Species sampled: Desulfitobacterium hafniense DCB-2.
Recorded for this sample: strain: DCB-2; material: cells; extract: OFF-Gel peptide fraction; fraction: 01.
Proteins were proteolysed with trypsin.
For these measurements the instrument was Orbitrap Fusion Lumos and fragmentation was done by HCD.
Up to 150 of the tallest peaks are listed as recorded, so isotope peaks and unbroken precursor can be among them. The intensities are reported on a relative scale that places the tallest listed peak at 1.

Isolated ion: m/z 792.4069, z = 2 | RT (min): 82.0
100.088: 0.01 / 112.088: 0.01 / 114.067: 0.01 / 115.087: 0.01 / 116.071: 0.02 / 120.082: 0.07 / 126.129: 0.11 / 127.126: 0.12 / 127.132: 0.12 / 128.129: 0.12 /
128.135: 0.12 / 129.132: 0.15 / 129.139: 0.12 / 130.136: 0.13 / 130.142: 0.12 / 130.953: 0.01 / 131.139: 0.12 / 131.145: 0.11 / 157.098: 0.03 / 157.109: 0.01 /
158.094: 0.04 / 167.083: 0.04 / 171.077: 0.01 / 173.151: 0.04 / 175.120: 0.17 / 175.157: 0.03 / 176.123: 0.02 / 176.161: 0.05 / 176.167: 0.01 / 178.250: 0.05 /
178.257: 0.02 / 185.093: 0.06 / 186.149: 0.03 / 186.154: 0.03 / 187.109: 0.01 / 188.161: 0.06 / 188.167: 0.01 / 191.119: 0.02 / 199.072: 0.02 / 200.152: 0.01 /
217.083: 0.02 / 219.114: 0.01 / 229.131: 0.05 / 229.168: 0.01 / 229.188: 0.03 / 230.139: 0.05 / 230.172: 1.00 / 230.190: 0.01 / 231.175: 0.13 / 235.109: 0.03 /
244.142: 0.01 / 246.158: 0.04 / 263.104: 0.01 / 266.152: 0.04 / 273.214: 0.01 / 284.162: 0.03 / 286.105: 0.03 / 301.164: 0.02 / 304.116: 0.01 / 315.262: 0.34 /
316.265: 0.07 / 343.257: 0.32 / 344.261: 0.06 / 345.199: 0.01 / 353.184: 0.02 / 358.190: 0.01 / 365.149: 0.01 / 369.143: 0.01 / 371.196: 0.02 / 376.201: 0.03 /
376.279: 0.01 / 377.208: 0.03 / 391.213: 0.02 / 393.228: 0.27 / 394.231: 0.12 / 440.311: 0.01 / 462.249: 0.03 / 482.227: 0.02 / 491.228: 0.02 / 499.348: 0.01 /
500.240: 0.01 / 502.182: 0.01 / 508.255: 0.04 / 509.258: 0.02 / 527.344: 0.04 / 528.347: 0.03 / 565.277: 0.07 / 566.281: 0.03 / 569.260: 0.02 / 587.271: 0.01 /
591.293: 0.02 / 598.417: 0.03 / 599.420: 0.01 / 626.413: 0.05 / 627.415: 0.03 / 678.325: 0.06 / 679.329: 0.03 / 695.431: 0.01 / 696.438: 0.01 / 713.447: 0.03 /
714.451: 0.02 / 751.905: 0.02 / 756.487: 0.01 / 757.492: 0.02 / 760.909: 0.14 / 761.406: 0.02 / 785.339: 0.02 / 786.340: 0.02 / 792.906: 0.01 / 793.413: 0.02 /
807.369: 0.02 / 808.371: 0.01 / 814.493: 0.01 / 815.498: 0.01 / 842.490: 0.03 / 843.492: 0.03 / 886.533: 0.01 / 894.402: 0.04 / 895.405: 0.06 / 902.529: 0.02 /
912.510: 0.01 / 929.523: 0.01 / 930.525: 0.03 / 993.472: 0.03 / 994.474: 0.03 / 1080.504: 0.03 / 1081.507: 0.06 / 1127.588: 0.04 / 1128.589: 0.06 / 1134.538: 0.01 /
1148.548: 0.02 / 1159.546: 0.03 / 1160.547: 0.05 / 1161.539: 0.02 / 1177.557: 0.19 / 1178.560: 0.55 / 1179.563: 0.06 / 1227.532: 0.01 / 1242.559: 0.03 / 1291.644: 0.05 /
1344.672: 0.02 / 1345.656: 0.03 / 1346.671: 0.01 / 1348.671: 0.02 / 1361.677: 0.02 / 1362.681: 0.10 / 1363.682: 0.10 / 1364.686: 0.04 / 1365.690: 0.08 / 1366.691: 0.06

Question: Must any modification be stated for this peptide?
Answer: Yes. To report: a TMT 6/10/11-plex tag on the N-terminus and oxidation on M8.

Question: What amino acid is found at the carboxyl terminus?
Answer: Arginine (R).

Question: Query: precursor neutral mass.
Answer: The m/z less the proton mass (1.00728), all multiplied by 2, is 1582.799 Da.

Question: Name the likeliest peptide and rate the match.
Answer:
#1 (tmt)-LPSVSESM(ox)DFAR (high, 99%)

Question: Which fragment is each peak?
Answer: 112.088 (imm(R-NH3)); 120.082 (imm(F)); 126.129 (reporter); 127.126 (reporter); 127.132 (reporter); 128.129 (reporter); 128.135 (reporter); 129.132 (reporter); 129.139 (reporter); 130.136 (reporter); 130.142 (reporter); 131.139 (reporter); 131.145 (reporter); 157.109 (y1-H2O); 158.094 (y1-NH3); 175.120 (y1); 176.123 (y1 isotope); 229.131 (y2-NH3); 230.172 (whole tag); 231.175 (whole tag isotope); 246.158 (y2); 266.152 (internal PSV-H2O); 284.162 (internal PSV); 286.105 (internal SES-H2O); 304.116 (internal SES); 315.262 (a1); 316.265 (a1 isotope); 343.257 (b1); 344.261 (b1 isotope); 371.196 (internal PSVS); 376.201 (y3-NH3); 393.228 (y3); 394.231 (y3 isotope); 440.311 (b2); 491.228 (y4-NH3); 499.348 (a3); 500.240 (internal PSVSE); 508.255 (y4); 509.258 (y4 isotope); 527.344 (b3); 528.347 (b3 isotope); 587.271 (internal PSVSES); 591.293 (y5-CH4SO); 598.417 (a4); 599.420 (a4 isotope); 626.413 (b4); 627.415 (b4 isotope); 678.325 (y6-CH4SO); 679.329 (y6-CH4SO isotope); 695.431 (b5-H2O); 696.438 (b5-H2O isotope); 713.447 (b5); 714.451 (b5 isotope); 807.369 (y7-CH4SO); 808.371 (y7-CH4SO isotope); 814.493 (a6); 815.498 (a6 isotope); 842.490 (b6); 843.492 (b6 isotope); 894.402 (y8-CH4SO); 929.523 (b7); 993.472 (y9-CH4SO); 994.474 (y9-CH4SO isotope); 1080.504 (y10-CH4SO); 1127.588 (b9-CH4SO); 1177.557 (y11-CH4SO)

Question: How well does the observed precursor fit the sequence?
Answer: +8.1 ppm, based on a calculated m/z of 792.4005.